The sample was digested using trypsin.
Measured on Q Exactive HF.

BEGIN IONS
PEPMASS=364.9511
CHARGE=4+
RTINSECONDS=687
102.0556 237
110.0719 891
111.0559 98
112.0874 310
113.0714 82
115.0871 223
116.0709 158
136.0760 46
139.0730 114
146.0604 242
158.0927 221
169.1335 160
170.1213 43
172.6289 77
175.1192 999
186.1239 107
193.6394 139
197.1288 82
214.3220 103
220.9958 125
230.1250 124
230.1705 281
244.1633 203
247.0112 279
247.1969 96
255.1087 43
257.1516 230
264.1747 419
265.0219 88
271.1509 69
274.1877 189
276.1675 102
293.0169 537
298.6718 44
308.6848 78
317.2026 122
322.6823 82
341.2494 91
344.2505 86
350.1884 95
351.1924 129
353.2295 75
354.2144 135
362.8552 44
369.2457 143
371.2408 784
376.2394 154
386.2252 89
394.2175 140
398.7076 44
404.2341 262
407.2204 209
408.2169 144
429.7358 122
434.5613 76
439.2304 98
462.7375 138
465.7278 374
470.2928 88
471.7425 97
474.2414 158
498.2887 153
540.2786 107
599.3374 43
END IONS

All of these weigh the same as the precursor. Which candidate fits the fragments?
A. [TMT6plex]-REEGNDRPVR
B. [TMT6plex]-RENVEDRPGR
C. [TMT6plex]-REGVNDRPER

[TMT6plex]-REEGNDRPVR, labeled A. Tally of matched b and y ions: 13 for A, 3 for B and 3 for C.

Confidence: very strong, 99%
What each peak is: y1 (175.1192), y2 (274.1877), y3 (371.2408), y3^2 (186.1239), y4^2 (264.1747), y7^2 (407.2204), y8^2 (471.7425), b1^2 (193.6394), b3^2 (322.6823), b4^2 (351.1924), b5^2 (408.2169), b6^2 (465.7278), b7^3 (362.8552), y1-17 (158.0927), y3-18 (353.2295), y3-17 (354.2144), y7-17^2 (398.7076), y8-18^2 (462.7375), b2-17 (498.2887), immonium E (102.0556), immonium R-17 (112.0874), whole tag (230.1705)